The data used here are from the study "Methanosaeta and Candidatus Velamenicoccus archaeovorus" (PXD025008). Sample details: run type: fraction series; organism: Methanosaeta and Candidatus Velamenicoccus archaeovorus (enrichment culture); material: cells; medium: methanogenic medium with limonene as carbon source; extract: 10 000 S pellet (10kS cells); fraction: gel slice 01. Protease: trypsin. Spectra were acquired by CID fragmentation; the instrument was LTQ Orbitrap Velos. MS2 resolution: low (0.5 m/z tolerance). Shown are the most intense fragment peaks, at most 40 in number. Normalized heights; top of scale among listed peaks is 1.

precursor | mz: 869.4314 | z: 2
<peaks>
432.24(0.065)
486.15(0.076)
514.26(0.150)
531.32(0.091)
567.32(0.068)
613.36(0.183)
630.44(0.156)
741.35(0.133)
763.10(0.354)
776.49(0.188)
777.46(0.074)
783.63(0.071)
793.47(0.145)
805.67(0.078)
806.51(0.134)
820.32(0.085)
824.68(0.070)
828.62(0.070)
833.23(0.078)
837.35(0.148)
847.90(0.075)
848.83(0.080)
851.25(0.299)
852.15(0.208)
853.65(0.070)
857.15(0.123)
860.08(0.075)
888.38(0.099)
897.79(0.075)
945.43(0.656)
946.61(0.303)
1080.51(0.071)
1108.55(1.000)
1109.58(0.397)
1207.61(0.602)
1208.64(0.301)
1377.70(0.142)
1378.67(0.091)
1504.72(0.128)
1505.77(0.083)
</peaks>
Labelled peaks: 514.26 is b5-NH3; 531.32 is b5; 567.32 is y5; 613.36 is b6-NH3; 630.44 is b6; 741.35 is y7; 763.10 is y14++; 776.49 is b7-NH3; 777.46 is b7-NH3 13C; 793.47 is b7; 820.32 is y15++; 888.38 is y8; 945.43 is y9; 946.61 is y9 13C; 1108.55 is y10; 1109.58 is y10 13C; 1207.61 is y11; 1208.64 is y11 13C; 1377.70 is y13; 1378.67 is y13 13C; 1504.72 is b14; 1505.77 is b14 13C
Plausible peptides:
#1 VNFGIVYGM(ox)SSYGLSK (confidence 0.99)
Share of listed intensity explained: 74%; Precursor neutral mass: 1736.848 Da; Residues whose order the peaks leave open: G4-I5, Y12-L14, S15-K16